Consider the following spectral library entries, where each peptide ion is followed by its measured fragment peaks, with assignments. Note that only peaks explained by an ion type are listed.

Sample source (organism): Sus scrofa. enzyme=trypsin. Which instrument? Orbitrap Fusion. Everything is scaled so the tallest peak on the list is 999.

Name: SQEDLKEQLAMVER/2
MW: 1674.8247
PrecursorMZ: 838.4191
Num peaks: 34
175.118 155 y_1
216.097 302 b_2
304.160 116 y_2
345.140 96 b_3
403.229 152 y_3
443.143 48 b_4-NH3
460.168 340 b_4
534.271 199 y_4
545.258 123 a_5
552.296 114 y_9²⁺
555.240 64 b_5-H2O
573.252 168 b_5
605.307 285 y_5
608.839 173 y_10²⁺
666.353 144 y_11²⁺
701.351 43 b_6
718.391 238 y_6
721.871 72 y_12-H2O²⁺
730.875 262 y_12²⁺
786.383 88 y_13-NH3²⁺
794.905 49 y_13²⁺
829.415 274 precursor-H2O²⁺
830.397 271 b_7
846.449 400 y_7
958.452 130 b_8
975.493 999 y_8
1071.535 92 b_9
1103.585 666 y_9
1142.562 90 b_10
1216.672 270 y_10
1245.613 42 a_11
1273.605 67 b_11
1331.698 226 y_11
1460.741 226 y_12
Estimated probability: 99%

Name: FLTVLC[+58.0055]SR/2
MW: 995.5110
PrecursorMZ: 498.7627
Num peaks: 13
120.080 506 imm F
175.118 65 y_1
233.164 613 a_2
261.159 181 b_2
344.196 88 b_3-H2O
362.209 45 b_3
416.224 92 y_7-H2O²⁺
423.166 119 y_3
489.757 46 precursor-H2O²⁺
536.250 388 y_4
635.318 266 y_5
736.366 999 y_6
849.449 69 y_7
Estimated probability: 99%

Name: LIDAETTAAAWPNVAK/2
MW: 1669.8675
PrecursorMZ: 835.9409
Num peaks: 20
147.112 78 y_1
199.180 345 a_2
218.149 89 y_2
227.175 112 b_2
311.172 94 int. PNV
342.203 297 b_3
413.242 116 b_4
429.200 95 int. IDAE
528.315 999 y_5
714.394 441 y_6
726.375 248 b_7-H2O
785.431 372 y_7
856.467 619 y_8
927.504 416 y_9
957.494 83 b_10
1028.555 447 y_10
1129.599 529 y_11
1258.635 212 y_12
1329.685 95 y_13
1444.699 374 y_14
Estimated probability: 99%

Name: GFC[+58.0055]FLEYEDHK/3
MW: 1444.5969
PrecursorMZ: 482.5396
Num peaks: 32
129.102 40 y_1-H2O
136.076 72 imm Y
147.113 34 y_1
177.102 999 a_2
205.097 90 b_2
215.139 49 int. LE-CO
233.165 136 int. FL-CO
243.134 76 int. LE
253.094 34 int. DH
261.160 51 int. FL
266.162 67 y_2-H2O
281.096 751 int. FC[+58.0055]-CO
284.172 221 y_2
309.091 380 int. FC[+58.0055]
366.112 33 b_3
399.199 69 y_3
401.674 37 y_6-H2O²⁺
422.176 57 int. C[+58.0055]FL
467.221 83 y_7²⁺
510.234 36 y_4-H2O
528.243 104 y_4
540.756 58 y_8²⁺
545.202 25 int. YEDH
551.219 27 int. C[+58.0055]FLE
612.254 40 y_9-H2O²⁺
621.262 102 y_9²⁺
673.295 63 y_5-H2O
691.306 394 y_5
802.339 173 y_6-H2O
820.348 455 y_6
915.421 54 y_7-H2O
933.432 397 y_7
Estimated probability: 99%

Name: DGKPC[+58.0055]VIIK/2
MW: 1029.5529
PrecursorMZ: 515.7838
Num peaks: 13
129.102 782 y_1-H2O
130.086 98 y_1-NH3
147.112 213 y_1
260.197 84 y_2
283.140 171 b_3-H2O
301.151 41 b_3
429.758 67 y_7²⁺
442.728 39 b_8²⁺
458.269 113 y_8²⁺
658.291 122 b_6
730.418 999 y_6
771.374 153 b_7
884.458 65 b_8
Estimated probability: 99%